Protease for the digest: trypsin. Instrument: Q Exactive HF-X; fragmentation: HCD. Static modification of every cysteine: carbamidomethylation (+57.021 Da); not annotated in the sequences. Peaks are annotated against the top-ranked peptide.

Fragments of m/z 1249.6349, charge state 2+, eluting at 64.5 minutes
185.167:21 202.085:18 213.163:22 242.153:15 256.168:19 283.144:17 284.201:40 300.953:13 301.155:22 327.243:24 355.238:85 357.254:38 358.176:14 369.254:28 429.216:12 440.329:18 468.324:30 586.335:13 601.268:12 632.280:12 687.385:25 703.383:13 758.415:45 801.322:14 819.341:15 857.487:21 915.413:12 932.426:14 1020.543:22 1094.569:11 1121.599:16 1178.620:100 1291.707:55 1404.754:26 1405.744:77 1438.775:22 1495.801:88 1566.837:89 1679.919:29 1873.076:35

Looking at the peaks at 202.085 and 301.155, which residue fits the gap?
The gap comes to 99.070. The residue that fits is valine (V), residue mass 99.068.

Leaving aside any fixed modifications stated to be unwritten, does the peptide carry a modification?
No.

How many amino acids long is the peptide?
Number of residues: 25.

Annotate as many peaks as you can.
y11 1178.620
y15 1566.837
y14 1495.801
y12 1291.707
y7 758.415
y3 357.254
y16 1679.919
b3 301.155
y9 1020.543
y13 1438.775
y8 857.487
b2 202.085
b3-18 283.144
y10 1121.599
b9 819.341
internal IAG 242.153
b10 932.426
b4 358.176
b7 601.268
b5 429.216

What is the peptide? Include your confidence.
NSVGAGDSMIAGFIGTYVATNDPIK
Confidence: very strong
Next best: -